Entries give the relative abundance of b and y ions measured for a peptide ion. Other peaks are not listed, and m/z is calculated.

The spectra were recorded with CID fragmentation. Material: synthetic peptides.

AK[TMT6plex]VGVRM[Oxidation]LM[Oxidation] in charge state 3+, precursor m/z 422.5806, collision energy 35
166.053 26 y1
215.155 3 b2(2+)
264.689 5 b3(2+)
279.137 8 y2
291.641 2 y4(2+)
293.200 17 b4(2+)
341.175 6 y5(2+)
342.734 18 b5(2+)
369.685 58 y6(2+)
426.173 1 y3
429.302 56 b2
494.302 18 b7(2+)
528.371 29 b3
550.844 100 b8(2+)
582.274 37 y4
585.392 9 b4
597.849 7 y8(2+)
681.342 13 y5
684.461 1 b5
738.364 26 y6
837.432 2 y7

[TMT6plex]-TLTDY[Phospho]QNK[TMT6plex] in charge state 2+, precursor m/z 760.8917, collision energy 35
331.218 27 b1
376.276 64 y1
431.207 2 y4(2+)
444.302 22 b2
488.721 2 y5(2+)
490.319 17 y2
539.244 4 y6(2+)
545.350 23 b3
595.786 7 y7(2+)
618.377 9 y3
660.377 97 b4
861.407 100 y4
903.406 6 b5
976.434 28 y5
1031.465 11 b6
1077.482 39 y6
1145.508 27 b7
1190.566 23 y7

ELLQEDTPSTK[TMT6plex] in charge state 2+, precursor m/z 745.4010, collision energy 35
243.134 1 b2
356.218 2 b3
376.276 10 y1
439.245 1 y6(2+)
477.323 4 y2
484.277 3 b4
564.355 4 y3
567.796 11 y8(2+)
613.319 6 b5
624.338 9 y9(2+)
661.408 100 y4
680.880 2 y10(2+)
728.346 9 b6
762.456 21 y5
829.394 26 b7
877.483 24 y6
926.447 2 b8
1006.525 20 y7
1013.479 1 b9
1114.526 4 b10
1134.584 5 y8

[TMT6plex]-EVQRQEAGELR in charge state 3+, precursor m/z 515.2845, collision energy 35
175.119 9 y1
288.203 58 y2
359.213 5 b1
371.724 12 b4(2+)
401.706 1 y7(2+)
417.246 1 y3
435.753 3 b5(2+)
458.281 9 b2
474.267 6 y4
500.275 11 b6(2+)
535.793 2 b7(2+)
543.786 2 y9(2+)
545.304 10 y5
564.304 13 b8(2+)
586.340 5 b3
593.320 6 y10(2+)
628.825 100 b9(2+)
674.347 4 y6
685.367 19 b10(2+)
742.441 1 b4
802.405 4 y7